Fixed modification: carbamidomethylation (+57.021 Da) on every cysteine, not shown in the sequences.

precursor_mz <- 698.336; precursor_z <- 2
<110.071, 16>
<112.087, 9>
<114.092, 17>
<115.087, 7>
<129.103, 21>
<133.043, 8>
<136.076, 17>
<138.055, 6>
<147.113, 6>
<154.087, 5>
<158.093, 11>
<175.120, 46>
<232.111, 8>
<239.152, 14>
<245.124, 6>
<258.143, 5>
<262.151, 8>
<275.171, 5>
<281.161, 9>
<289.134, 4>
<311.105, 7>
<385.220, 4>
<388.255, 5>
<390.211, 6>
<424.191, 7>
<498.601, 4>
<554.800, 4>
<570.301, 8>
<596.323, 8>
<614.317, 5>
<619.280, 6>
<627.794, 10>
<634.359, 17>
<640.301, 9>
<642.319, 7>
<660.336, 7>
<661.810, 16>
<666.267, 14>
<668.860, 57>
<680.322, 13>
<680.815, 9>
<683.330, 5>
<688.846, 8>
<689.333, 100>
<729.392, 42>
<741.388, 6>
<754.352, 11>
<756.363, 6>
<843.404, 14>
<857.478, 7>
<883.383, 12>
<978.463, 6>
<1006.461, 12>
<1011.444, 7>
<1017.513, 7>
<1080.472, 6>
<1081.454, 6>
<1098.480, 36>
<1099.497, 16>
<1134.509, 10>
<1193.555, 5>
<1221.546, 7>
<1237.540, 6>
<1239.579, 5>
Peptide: (ac)-VRSQENSYQSR
Confidence in the match: leaning, 80%
Fragment ions: 112.087 [R-NH3 immonium] | 114.092 [a1] | 136.076 [Y immonium] | 158.093 [y1-NH3] | 175.120 [y1] | 245.124 [y2-NH3] | 262.151 [y2] | 281.161 [b2-NH3] | 385.220 [b3] | 390.211 [y3] | 619.280 [y10-NH3²⁺] | 627.794 [y10²⁺] | 640.301 [y5] | 642.319 [b5] | 689.333 [parent-H2O²⁺] | 754.352 [y6] | 756.363 [b6] | 843.404 [b7] | 883.383 [y7] | 978.463 [a8] | 1006.461 [b8] | 1011.444 [y8] | 1080.472 [y9-H2O] | 1081.454 [y9-NH3] | 1098.480 [y9] | 1134.509 [b9] | 1193.555 [a10] | 1221.546 [b10] | 1237.540 [y10-NH3]

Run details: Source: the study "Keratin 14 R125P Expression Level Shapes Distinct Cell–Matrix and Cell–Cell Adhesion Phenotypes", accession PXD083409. Source organism: Homo sapiens. Proteolytic enzyme: trypsin. Note that the instrument was Q Exactive HF.